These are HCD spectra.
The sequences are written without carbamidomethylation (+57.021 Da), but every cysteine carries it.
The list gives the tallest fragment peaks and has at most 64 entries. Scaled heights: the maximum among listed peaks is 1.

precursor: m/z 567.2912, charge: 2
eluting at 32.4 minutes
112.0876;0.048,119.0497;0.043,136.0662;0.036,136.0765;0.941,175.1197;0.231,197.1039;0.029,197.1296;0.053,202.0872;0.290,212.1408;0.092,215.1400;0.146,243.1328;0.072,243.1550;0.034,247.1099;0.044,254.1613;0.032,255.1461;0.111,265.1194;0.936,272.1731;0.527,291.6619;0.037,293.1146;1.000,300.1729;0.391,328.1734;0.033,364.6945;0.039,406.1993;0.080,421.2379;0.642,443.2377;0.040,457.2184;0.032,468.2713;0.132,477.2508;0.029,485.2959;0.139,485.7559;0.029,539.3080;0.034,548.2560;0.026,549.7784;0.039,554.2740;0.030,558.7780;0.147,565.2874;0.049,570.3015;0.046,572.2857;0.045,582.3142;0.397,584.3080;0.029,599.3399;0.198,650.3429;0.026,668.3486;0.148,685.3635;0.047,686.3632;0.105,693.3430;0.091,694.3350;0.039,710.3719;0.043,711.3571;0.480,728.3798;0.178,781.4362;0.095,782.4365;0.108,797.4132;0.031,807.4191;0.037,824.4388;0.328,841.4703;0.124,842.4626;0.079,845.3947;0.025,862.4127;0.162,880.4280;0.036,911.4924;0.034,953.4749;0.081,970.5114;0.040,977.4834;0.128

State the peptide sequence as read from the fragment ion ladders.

For the precursor at m/z 567.2912 in charge state 2+, the neutral mass is 1132.568 Da.

y ions read from the C-terminal end; the starting point is water plus a proton (19.018):
y1 175.1197: +156.1019 = R
y2 272.1731: +97.0534 = P
y4 485.2959: +213.1228 = perhaps G + R, or N + V (order unknown)
y5 599.3399: +114.0440 = N
y6 728.3798: +129.0399 = E
y7 841.4703: +113.0905 = L/I
y8 970.5114: +129.0411 = E
Between the last y ion and the whole peptide (MH+): 163.06 = Y

b-ion series, N-terminus onward, starting at 1.007 (a proton):
b2 293.1146: +292.1073 = perhaps E + Y (order unknown)
b3 406.1993: +113.0847 = L/I
b? 862.4127: +456.2134 = an unread stretch
From the final b ion to the full peptide (MH+, water subtracted): 253.15 = perhaps P + R (order unknown)

These steps get as far as YELEN{213.1228}PR, leaving the gaps open. L is written for L/I.

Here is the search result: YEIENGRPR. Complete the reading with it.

GR weighs 213.123, for the gap of 213.1228.
Its calculated mass is 1132.563 Da, and the precursor gives 1132.568.

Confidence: 99%
Peak assignments: {"175.12": "y1", "272.17": "y2", "485.30": "y4", "243.16": "y4^2", "599.34": "y5", "300.17": "y5^2", "728.38": "y6", "364.69": "y6^2", "841.47": "y7", "421.24": "y7^2", "970.51": "y8", "485.76": "y8^2", "293.11": "b2", "406.20": "b3", "862.41": "b7", "254.16": "y2-H2O", "255.15": "y2-NH3", "468.27": "y4-NH3", "582.31": "y5-NH3", "291.66": "y5-NH3^2", "710.37": "y6-H2O", "711.36": "y6-NH3", "824.44": "y7-NH3", "477.25": "y8-NH3^2", "265.12": "a2", "558.78": "precursor-NH3^2", "215.14": "EI-CO internal", "243.13": "EI internal", "328.17": "NGR internal", "457.22": "ENGR internal", "112.09": "immonium R-NH3", "136.08": "immonium Y"}